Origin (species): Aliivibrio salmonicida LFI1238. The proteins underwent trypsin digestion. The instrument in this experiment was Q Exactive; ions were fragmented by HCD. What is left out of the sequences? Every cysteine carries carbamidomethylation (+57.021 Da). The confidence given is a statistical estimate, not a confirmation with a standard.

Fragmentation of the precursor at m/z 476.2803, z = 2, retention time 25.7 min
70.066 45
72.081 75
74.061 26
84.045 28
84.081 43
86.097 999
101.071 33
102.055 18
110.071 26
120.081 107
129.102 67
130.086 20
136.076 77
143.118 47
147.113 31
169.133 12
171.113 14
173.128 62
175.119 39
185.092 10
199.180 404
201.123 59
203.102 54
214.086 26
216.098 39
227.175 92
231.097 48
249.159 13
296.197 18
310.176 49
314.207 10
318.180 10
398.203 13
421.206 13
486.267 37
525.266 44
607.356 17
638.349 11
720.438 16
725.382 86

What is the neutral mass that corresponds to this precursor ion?
(m/z − 1.00728) × 2 = 950.546 Da.

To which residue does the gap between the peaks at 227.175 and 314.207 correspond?
Gap: 87.032 | Match: serine (S) | Residue mass: 87.032

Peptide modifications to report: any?
No modification to report.

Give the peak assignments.
147.113 y1 +K; 310.176 y2 +Y; 525.266 y4 +SQ; 638.349 y5 +L; 725.382 y6 +S; 227.175 b2 +LL; 314.207 b3 +S; 129.102 y1-H2O; 130.086 y1-NH3; 421.206 y3-NH3; 296.197 b3-H2O; 199.180 a2; 173.128 internal LS-CO; 201.123 internal LS; 216.098 internal SQ; 84.045 imm Q-NH3; 84.081 imm K-NH3; 86.097 imm L/I; 101.071 imm Q; 136.076 imm Y

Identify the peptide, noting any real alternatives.
1. LLSLSQYK 99%

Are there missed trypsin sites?
None present.

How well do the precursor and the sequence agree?
Expected m/z 476.2791; deviation +2.5 ppm.

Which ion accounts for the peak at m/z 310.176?
m/z 310.176 = y2; the last 2 residues (YK), charge 1+.